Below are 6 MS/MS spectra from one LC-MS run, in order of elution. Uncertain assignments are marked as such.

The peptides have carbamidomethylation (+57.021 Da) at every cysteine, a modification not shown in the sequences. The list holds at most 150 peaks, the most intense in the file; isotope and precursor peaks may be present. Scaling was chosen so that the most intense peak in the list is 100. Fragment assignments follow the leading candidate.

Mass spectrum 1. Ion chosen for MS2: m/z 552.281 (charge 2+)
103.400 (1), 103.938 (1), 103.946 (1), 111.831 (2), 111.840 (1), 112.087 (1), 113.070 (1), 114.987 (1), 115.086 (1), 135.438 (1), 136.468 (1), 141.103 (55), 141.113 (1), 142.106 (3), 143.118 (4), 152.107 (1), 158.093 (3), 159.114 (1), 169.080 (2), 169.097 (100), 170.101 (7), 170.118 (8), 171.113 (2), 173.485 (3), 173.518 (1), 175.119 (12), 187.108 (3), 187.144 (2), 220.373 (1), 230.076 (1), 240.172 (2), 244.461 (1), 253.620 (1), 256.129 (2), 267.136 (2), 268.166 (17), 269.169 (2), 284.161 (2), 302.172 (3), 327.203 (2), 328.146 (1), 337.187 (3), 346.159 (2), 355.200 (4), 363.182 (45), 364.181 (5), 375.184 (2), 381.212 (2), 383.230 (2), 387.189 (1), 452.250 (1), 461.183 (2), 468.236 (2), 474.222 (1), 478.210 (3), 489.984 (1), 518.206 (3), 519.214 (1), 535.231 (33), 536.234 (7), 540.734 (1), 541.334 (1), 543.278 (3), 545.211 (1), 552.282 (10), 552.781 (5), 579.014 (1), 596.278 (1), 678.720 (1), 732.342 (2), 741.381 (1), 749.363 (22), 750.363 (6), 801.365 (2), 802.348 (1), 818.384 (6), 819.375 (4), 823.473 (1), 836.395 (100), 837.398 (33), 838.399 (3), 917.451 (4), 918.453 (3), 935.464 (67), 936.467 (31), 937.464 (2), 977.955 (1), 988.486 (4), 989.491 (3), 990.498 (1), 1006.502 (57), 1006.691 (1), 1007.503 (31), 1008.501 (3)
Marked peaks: 175.12 is y1, 363.18 is y3, 478.21 is y4, 535.23 is y5, 749.36 is y6, 375.18 is y6++, 836.40 is y7, 935.46 is y8, 468.24 is y8++, 1006.50 is y9, 169.10 is b2, 268.17 is b3, 355.20 is b4, 741.38 is b7, 158.09 is y1-NH3, 346.16 is y3-NH3, 461.18 is y4-NH3, 518.21 is y5-NH3, 732.34 is y6-NH3, 818.38 is y7-H2O, 819.38 is y7-NH3, 917.45 is y8-H2O, 988.49 is y9-H2O, 337.19 is b4-H2O, 141.10 is a2, 240.17 is a3, 327.20 is a4, 543.28 is prec-H2O++, 552.28 is prec++, 143.12 is internal-AV-CO, 159.11 is internal-VS-CO, 171.11 is internal-AV, 187.11 is internal-VS, 230.08 is internal-GDG, 284.16 is internal-SK(+86.04)-H2O, 302.17 is internal-SK(+86.04), 387.19 is internal-K(+86.04)GD, 474.22 is internal-SK(+86.04)GD, 112.09 is immonium R-NH3, 142.11 is a2 isotope, 170.10 is b2 isotope, 269.17 is b3 isotope, 364.18 is y3 isotope, 519.21 is y5-NH3 isotope, 536.23 is y5 isotope, 552.78 is prec++ isotope, 750.36 is y6 isotope, 837.40 is y7 isotope, 838.40 is y7 2nd isotope, 918.45 is y8-H2O isotope, 936.47 is y8 isotope, 937.46 is y8 2nd isotope, 989.49 is y9-H2O isotope, 990.50 is y9-H2O 2nd isotope, 1007.50 is y9 isotope, 1008.50 is y9 2nd isotope
Best match: PAVSK(+86.04)GDGMR (90%)
Modified residues: hydroxyisobutyrylation on K5
Calculated mass: 1102.5441 Da
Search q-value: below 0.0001
Residues the ladder does not order: G8-M9

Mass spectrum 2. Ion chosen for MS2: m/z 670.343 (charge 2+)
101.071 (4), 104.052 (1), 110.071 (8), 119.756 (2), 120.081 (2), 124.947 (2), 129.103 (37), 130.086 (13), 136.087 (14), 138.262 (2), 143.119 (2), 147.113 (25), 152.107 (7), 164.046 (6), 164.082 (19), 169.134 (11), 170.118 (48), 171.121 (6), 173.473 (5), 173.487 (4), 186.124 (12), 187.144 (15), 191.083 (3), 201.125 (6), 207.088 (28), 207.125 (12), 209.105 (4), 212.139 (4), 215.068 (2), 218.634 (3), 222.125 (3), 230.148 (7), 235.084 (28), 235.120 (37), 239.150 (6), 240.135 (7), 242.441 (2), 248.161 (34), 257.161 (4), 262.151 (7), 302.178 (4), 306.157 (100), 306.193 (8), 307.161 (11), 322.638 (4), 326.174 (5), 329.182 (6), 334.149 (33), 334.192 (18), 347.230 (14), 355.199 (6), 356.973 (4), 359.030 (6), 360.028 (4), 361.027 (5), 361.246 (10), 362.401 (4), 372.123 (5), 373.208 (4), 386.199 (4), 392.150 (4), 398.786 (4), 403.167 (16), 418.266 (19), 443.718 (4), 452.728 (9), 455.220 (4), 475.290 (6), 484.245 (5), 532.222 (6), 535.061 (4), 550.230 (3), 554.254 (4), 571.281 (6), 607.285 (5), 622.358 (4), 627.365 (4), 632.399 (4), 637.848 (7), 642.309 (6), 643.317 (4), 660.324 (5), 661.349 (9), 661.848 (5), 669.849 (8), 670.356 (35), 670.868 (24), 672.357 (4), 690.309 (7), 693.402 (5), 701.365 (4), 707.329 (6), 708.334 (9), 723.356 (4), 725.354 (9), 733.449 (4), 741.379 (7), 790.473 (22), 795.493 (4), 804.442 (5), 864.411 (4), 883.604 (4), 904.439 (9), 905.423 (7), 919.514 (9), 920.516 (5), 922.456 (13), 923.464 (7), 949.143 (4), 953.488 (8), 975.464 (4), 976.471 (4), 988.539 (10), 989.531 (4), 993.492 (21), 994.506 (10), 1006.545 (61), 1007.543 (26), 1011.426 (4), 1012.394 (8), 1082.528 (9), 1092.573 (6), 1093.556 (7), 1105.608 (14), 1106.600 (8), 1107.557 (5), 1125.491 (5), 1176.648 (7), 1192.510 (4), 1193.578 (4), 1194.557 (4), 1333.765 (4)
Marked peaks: 147.11 is y1, 361.25 is y2, 475.29 is y3, 622.36 is y4, 693.40 is y5, 953.49 is y7, 1082.53 is y8, 257.16 is b2, 386.20 is b3, 864.41 is b7, 129.10 is y1-H2O, 130.09 is y1-NH3, 804.44 is y6-H2O, 1193.58 is y9-NH3, 239.15 is b2-H2O, 240.14 is b2-NH3, 101.07 is immonium Q, 104.05 is immonium M, 120.08 is immonium F
Best match: KQEMEAFNK(+86.04)K with an M+1 precursor (40%); else none of these (60%)

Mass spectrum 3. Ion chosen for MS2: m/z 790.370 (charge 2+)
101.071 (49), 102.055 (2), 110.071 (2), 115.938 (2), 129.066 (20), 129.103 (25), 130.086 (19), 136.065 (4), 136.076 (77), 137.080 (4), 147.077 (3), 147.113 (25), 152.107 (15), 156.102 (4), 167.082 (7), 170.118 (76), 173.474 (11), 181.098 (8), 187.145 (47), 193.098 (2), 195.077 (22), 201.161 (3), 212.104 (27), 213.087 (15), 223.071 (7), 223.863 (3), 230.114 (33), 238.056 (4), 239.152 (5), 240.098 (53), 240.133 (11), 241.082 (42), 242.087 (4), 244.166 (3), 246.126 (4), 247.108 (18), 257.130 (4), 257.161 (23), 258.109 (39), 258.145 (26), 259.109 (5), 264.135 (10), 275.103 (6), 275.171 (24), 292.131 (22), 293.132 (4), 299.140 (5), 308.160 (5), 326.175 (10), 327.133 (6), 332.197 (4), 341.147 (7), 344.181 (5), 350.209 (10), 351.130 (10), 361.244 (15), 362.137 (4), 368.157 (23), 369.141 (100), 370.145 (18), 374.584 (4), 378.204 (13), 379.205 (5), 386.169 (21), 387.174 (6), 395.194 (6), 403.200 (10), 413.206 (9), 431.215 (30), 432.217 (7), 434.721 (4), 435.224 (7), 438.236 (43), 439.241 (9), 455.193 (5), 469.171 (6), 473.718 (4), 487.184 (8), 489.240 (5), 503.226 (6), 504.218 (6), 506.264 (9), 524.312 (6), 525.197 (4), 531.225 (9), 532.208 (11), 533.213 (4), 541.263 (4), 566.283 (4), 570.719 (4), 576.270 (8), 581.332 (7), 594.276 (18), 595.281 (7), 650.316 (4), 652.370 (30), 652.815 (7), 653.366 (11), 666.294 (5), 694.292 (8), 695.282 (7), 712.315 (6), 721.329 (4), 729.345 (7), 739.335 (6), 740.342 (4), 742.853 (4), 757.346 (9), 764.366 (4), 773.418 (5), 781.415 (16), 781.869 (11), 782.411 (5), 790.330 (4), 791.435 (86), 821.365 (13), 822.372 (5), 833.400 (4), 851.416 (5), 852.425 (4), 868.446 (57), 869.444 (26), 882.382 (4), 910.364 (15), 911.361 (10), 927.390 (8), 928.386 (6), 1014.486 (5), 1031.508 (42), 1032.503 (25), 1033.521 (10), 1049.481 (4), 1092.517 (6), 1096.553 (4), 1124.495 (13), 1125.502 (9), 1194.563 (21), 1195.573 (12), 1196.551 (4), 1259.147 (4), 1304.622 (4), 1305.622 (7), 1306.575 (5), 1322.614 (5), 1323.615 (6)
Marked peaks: 147.11 is y1, 275.17 is y2, 438.24 is y3, 652.37 is y4, 781.42 is y5, 868.45 is y6, 434.72 is y6++, 1031.51 is y7, 1194.56 is y8, 1322.61 is y9, 258.11 is b2, 386.17 is b3, 129.10 is y1-H2O, 130.09 is y1-NH3, 257.16 is y2-H2O, 258.15 is y2-NH3, 851.42 is y6-NH3, 1014.49 is y7-NH3, 1304.62 is y9-H2O, 1305.62 is y9-NH3, 652.82 is y9-H2O++, 240.10 is b2-H2O, 241.08 is b2-NH3, 368.16 is b3-H2O, 369.14 is b3-NH3, 531.23 is b4-H2O, 532.21 is b4-NH3, 694.29 is b5-H2O, 910.36 is b7-H2O, 1124.50 is b8-H2O, 101.07 is a1, 230.11 is a2, 264.14 is internal-QY-CO, 292.13 is internal-QY, 299.14 is internal-YY-CO, 326.18 is internal-EK(+86.04)-H2O, 327.13 is internal-YY, 344.18 is internal-EK(+86.04), 350.21 is internal-K(+86.04)Y-CO, 378.20 is internal-K(+86.04)Y, 413.21 is internal-SEK(+86.04)-H2O, 431.22 is internal-SEK(+86.04), 455.19 is internal-QYY, 506.26 is internal-K(+86.04)YQ, 594.28 is internal-YSEK(+86.04), 102.06 is immonium E, 136.08 is immonium Y, 137.08 is immonium Y isotope, 242.09 is b2-NH3 isotope, 259.11 is b2 isotope, 293.13 is internal-QY isotope, 370.15 is b3-NH3 isotope, 379.21 is internal-K(+86.04)Y isotope, 387.17 is b3 isotope, 432.22 is internal-SEK(+86.04) isotope, 439.24 is y3 isotope, 533.21 is b4-NH3 isotope, 595.28 is internal-YSEK(+86.04) isotope, 852.43 is y6-NH3 isotope, 869.44 is y6 isotope, 911.36 is b7-H2O isotope, 1032.50 is y7 isotope, 1125.50 is b8-H2O isotope, 1195.57 is y8 isotope, 1323.62 is y9 isotope
Best match: QEQYYSEK(+86.04)YQK (90%)
Modified residues: hydroxyisobutyrylation on K8
Calculated mass: 1578.7202 Da
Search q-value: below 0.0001
Residues the ladder does not order: Q1-E2

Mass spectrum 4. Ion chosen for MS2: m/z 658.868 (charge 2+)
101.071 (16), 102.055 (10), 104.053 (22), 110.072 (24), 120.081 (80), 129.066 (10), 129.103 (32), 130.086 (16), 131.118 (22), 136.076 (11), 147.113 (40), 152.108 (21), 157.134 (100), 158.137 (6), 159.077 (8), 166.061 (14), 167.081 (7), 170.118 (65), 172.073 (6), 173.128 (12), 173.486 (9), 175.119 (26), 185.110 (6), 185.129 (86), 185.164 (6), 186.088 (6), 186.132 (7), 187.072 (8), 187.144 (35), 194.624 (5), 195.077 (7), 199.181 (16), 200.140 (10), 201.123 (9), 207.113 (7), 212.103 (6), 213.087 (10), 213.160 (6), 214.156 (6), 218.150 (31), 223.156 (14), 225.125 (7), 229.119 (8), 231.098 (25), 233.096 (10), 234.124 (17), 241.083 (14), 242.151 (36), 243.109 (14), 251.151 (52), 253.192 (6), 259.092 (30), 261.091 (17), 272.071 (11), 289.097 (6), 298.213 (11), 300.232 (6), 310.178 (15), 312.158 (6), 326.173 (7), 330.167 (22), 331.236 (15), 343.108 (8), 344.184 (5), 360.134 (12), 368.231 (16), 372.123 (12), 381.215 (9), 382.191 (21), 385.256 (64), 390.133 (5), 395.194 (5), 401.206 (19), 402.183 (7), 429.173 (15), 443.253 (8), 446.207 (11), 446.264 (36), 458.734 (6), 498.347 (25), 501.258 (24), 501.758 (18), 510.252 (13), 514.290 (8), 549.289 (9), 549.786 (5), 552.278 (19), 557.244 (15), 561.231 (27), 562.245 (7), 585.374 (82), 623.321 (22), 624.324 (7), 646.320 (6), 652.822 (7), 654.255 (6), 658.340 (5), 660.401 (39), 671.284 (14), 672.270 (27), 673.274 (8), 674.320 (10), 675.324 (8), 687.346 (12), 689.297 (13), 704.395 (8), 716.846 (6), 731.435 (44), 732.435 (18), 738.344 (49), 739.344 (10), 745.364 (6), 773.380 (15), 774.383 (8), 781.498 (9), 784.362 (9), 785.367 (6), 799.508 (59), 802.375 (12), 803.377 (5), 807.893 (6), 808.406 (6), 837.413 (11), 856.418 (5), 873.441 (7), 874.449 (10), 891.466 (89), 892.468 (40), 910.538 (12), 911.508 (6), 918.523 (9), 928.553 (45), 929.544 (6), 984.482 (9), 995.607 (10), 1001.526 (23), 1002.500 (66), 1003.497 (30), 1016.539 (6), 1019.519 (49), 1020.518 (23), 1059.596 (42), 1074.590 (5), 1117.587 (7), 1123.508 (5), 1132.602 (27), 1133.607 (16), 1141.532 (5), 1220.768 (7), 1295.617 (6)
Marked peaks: 147.11 is y1, 218.15 is y2, 331.24 is y3, 446.26 is y4, 731.44 is y6, 891.47 is y7, 1019.52 is y8, 1132.60 is y9, 185.13 is b2, 298.21 is b3, 129.10 is y1-H2O, 130.09 is y1-NH3, 200.14 is y2-H2O, 201.12 is y2-NH3, 873.44 is y7-H2O, 874.45 is y7-NH3, 1001.53 is y8-H2O, 1002.50 is y8-NH3, 501.26 is y8-H2O++, 157.13 is a2, 360.13 is internal-QCA, 401.21 is internal-AK(+86.04)D, 402.18 is internal-IQC, 443.25 is internal-K(+86.04)DI, 446.21 is internal-CAK(+86.04), 514.29 is internal-AK(+86.04)DI, 101.07 is immonium Q, 158.14 is a2 isotope, 186.13 is b2 isotope, 501.76 is y8-H2O++ isotope, 732.44 is y6 isotope, 892.47 is y7 isotope, 1003.50 is y8-NH3 isotope, 1020.52 is y8 isotope, 1133.61 is y9 isotope
Best match: ALIQCAK(+86.04)DIAK (90%)
Modified residues: hydroxyisobutyrylation on K7
Calculated mass: 1315.7170 Da
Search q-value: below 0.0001
From protein: Vinculin (Vcl, Q64727)
Protein positions: 946-956
Residues the ladder does not order: A1-L2, A6-K7

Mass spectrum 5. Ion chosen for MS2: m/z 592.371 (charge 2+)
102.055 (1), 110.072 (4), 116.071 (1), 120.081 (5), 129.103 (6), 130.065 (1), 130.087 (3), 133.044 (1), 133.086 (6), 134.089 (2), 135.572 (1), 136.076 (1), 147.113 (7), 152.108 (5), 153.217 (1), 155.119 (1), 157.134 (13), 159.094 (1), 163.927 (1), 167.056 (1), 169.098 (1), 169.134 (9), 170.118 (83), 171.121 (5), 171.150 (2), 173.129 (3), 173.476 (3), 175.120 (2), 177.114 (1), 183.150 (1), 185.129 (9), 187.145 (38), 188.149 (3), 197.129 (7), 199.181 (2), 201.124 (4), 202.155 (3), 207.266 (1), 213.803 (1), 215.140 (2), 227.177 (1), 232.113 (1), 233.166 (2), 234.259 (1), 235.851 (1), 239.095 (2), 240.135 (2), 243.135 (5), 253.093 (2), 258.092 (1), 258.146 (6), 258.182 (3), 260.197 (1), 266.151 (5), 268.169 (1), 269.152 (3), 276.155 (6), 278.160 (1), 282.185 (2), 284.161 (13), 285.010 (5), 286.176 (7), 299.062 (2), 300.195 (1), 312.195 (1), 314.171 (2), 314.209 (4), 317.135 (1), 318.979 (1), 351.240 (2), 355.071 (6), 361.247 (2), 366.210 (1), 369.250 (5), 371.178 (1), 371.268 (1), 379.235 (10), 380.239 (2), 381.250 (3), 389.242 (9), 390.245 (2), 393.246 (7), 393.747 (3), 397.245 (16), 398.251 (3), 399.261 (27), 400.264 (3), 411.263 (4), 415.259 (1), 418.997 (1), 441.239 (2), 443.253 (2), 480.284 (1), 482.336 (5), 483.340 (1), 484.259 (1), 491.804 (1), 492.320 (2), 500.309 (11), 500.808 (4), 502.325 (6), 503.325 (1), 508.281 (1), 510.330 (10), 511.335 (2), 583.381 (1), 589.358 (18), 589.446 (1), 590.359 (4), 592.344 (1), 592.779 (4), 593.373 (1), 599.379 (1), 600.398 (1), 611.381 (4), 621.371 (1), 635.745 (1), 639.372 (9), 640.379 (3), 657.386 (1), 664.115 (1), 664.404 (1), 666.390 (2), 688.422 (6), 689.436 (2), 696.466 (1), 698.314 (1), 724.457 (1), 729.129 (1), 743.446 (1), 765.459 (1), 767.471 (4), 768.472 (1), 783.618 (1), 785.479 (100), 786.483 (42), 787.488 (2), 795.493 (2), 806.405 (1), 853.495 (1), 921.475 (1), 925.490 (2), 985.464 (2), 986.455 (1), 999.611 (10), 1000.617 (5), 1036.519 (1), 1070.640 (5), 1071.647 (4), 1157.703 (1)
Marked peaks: 147.11 is y1, 276.16 is y2, 389.24 is y3, 502.33 is y4, 589.36 is y5, 688.42 is y6, 785.48 is y7, 393.25 is y7++, 999.61 is y8, 500.31 is y8++, 1070.64 is y9, 185.13 is b2, 399.26 is b3, 795.49 is b7, 129.10 is y1-H2O, 130.09 is y1-NH3, 258.15 is y2-H2O, 286.18 is y5-H2O++, 767.47 is y7-H2O, 381.25 is b3-H2O, 664.40 is b6-H2O, 157.13 is a2, 371.27 is a3, 169.13 is internal-PV-CO, 173.13 is internal-SL-CO, 197.13 is internal-PV, 199.18 is internal-LL-CO, 201.12 is internal-SL, 215.14 is internal-LE-CO, 227.18 is internal-LL, 243.14 is internal-LE, 266.15 is internal-PVS-H2O, 284.16 is internal-PVS, 300.20 is internal-VSL, 312.20 is internal-K(+86.04)P, 314.21 is internal-SLL, 397.25 is internal-PVSL, 411.26 is internal-K(+86.04)PV, 443.25 is internal-SLLE, 510.33 is internal-PVSLL, 639.37 is internal-PVSLLE, 102.06 is immonium E, 390.25 is y3 isotope, 393.75 is y7++ isotope, 398.25 is internal-PVSL isotope, 400.26 is b3 isotope, 500.81 is y8++ isotope, 503.33 is y4 isotope, 511.34 is internal-PVSLL isotope, 590.36 is y5 isotope, 640.38 is internal-PVSLLE isotope, 768.47 is y7-H2O isotope, 786.48 is y7 isotope, 787.49 is y7 2nd isotope, 1000.62 is y8 isotope, 1071.65 is y9 isotope
Best match: IAK(+86.04)PVSLLEK (90%)
Modified residues: hydroxyisobutyrylation on K3
Calculated mass: 1182.7224 Da
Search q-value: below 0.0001
From protein: Myc box-dependent-interacting protein 1 (Bin1, O08539)
Protein positions: 171-180
Residues the ladder does not order: none

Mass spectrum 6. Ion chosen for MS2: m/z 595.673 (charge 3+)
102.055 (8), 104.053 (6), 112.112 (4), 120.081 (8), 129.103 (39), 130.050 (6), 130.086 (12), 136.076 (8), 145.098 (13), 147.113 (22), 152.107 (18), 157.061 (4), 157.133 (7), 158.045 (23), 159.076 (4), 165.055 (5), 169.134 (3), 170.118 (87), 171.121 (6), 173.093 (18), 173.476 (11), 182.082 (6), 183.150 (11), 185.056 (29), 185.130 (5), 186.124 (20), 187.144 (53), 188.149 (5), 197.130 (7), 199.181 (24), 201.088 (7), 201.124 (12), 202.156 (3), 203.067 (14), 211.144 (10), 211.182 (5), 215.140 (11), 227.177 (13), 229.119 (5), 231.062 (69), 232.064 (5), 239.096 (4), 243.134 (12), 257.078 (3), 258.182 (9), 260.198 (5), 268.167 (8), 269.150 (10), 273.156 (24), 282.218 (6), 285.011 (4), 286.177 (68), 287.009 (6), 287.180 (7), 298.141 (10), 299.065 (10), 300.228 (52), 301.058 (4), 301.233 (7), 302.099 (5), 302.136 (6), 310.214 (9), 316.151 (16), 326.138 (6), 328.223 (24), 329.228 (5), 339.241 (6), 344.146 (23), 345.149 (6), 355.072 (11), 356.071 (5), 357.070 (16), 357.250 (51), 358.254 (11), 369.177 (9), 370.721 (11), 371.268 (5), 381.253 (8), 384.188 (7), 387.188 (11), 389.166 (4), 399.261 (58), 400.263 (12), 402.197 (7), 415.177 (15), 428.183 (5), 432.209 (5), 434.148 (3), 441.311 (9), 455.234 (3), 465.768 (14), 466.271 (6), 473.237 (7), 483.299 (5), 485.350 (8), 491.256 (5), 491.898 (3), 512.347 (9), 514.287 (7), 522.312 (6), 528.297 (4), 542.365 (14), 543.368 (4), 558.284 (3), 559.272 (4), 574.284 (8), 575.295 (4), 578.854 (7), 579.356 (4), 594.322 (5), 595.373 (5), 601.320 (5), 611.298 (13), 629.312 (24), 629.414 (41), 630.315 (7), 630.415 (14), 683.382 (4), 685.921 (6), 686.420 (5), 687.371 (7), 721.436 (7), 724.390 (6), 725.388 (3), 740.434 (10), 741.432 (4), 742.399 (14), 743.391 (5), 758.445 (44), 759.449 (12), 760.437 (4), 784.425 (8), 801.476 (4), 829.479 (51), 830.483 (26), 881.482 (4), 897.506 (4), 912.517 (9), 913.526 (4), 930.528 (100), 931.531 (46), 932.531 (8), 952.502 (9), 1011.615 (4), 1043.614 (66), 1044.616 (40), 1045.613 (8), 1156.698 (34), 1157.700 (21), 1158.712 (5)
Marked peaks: 147.11 is y1, 260.20 is y2, 357.25 is y3, 485.35 is y4, 542.37 is y5, 758.45 is y7, 829.48 is y8, 930.53 is y9, 465.77 is y9++, 1043.61 is y10, 522.31 is y10++, 1156.70 is y11, 578.85 is y11++, 685.92 is y12++, 721.44 is y13++, 231.06 is b2, 344.15 is b3, 629.31 is b5, 742.40 is b6, 514.29 is b9++, 129.10 is y1-H2O, 130.09 is y1-NH3, 339.24 is y3-H2O, 740.43 is y7-H2O, 370.72 is y7-H2O++, 912.52 is y9-H2O, 326.14 is b3-H2O, 611.30 is b5-H2O, 724.39 is b6-H2O, 203.07 is a2, 316.15 is a3, 601.32 is a5, 145.10 is internal-TA-CO, 157.13 is internal-LA-CO, 173.09 is internal-TA, 183.15 is internal-PL-CO, 185.13 is internal-LA, 186.12 is internal-GK, 187.14 is internal-IT-CO, 197.13 is internal-IT-H2O, 199.18 is internal-II-CO, 201.09 is internal-AE, 201.12 is internal-DL-CO, 211.14 is internal-PL, 215.14 is internal-IT, 227.18 is internal-II, 229.12 is internal-DL, 258.18 is internal-AK(+86.04)-CO, 273.16 is internal-SGK, 286.18 is internal-AK(+86.04), 300.23 is internal-K(+86.04)I-CO, 302.14 is internal-TAE, 328.22 is internal-K(+86.04)I, 389.17 is internal-TAES, 399.26 is internal-LAK(+86.04), 402.20 is internal-ESGK, 441.31 is internal-K(+86.04)II, 512.35 is internal-LAK(+86.04)I, 102.06 is immonium E, 188.15 is internal-IT-CO isotope, 232.06 is b2 isotope, 287.18 is internal-AK(+86.04) isotope, 301.23 is internal-K(+86.04)I-CO isotope, 329.23 is internal-K(+86.04)I isotope, 345.15 is b3 isotope, 358.25 is y3 isotope, 400.26 is internal-LAK(+86.04) isotope, 466.27 is y9++ isotope, 543.37 is y5 isotope, 579.36 is y11++ isotope, 630.32 is b5 isotope, 686.42 is y12++ isotope, 725.39 is b6-H2O isotope, 741.43 is y7-H2O isotope, 759.45 is y7 isotope, 830.48 is y8 isotope, 913.53 is y9-H2O isotope, 931.53 is y9 isotope, 932.53 is y9 2nd isotope, 1044.62 is y10 isotope, 1045.61 is y10 2nd isotope, 1157.70 is y11 isotope, 1158.71 is y11 2nd isotope
Best match: DDLAK(+86.04)IITAESGKPLK (90%)
Modified residues: hydroxyisobutyrylation on K5
Calculated mass: 1783.9931 Da
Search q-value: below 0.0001
From protein: Succinate-semialdehyde dehydrogenase, mitochondrial (Aldh5a1, Q8BWF0)
Protein positions: 124-139
Residues the ladder does not order: E10-S11

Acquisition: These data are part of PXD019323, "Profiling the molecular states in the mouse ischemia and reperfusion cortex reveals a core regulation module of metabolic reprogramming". Sample source (organism): Mus musculus. The protein sample was treated with trypsin for digestion. The instrument was Q Exactive Plus, and the fragmentation method was HCD.